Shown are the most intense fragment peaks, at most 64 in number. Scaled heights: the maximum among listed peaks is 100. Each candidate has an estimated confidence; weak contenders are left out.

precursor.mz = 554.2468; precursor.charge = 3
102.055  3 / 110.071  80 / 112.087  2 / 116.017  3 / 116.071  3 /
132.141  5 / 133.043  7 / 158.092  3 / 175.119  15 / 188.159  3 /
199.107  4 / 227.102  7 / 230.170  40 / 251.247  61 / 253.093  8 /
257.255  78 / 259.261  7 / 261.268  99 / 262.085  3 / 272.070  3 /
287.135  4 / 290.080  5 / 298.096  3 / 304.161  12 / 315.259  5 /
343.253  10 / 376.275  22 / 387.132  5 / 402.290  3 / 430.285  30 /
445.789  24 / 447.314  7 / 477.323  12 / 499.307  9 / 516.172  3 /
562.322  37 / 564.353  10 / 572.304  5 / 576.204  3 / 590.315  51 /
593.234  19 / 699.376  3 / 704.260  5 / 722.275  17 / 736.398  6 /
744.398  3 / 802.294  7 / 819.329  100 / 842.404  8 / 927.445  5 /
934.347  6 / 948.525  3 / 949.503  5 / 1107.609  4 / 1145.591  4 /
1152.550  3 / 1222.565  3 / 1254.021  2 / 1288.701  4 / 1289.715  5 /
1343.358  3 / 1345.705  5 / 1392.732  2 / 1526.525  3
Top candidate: [+229.1629]-LSC[+57.0215]HDPEC[+57.0215]EER - 0.99
Modified residues: a TMT 6/10/11-plex tag on the N-terminus, carbamidomethylation on C3 and carbamidomethylation on C8 | Elemental formula: C63[13C]4H106N19[15N]O25S2 | Precursor error: +0.1 ppm | Cleavages seen: 9 of 10 | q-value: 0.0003 | Organism: Mytilus galloprovincialis | Precursor neutral mass: 1659.719 Da
Peak identities: 102.055 is E immonium, 110.071 is H immonium, 112.087 is R-NH3 immonium, 133.043 is C(cam) immonium, 158.092 is y1-NH3, 175.119 is y1, 199.107 is internal-PE-CO, 227.102 is internal-PE, 230.170 is intact tag, 253.093 is internal-HD, 262.085 is internal-EC[+57.0215]-CO, 272.070 is internal-EC[+57.0215]-H2O, 287.135 is y2-NH3, 290.080 is internal-EC[+57.0215], 298.096 is internal-C[+57.0215]H, 304.161 is y2, 315.259 is a1, 343.253 is b1, 387.132 is internal-PEC[+57.0215], 402.290 is a2, 430.285 is b2, 516.172 is internal-PEC[+57.0215]E, 562.322 is a3, 572.304 is b3-H2O, 576.204 is y4-NH3, 590.315 is b3, 593.234 is y4, 704.260 is y5-H2O, 722.275 is y5, 802.294 is y6-NH3, 819.329 is y6, 842.404 is b5, 934.347 is y7

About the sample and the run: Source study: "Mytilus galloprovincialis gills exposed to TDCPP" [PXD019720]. In terms of species, the sample is from Mytilus galloprovincialis. Conditions of this sample: run type: fraction series; material: gills; mixed conditions: control, solvent control (acetone) and TDCPP 10 µg/L at 7 and 28 days; extract: high pH reversed-phase peptide fraction; fraction: fraction 4. The proteins had been digested by trypsin. MS used: LTQ Orbitrap Elite.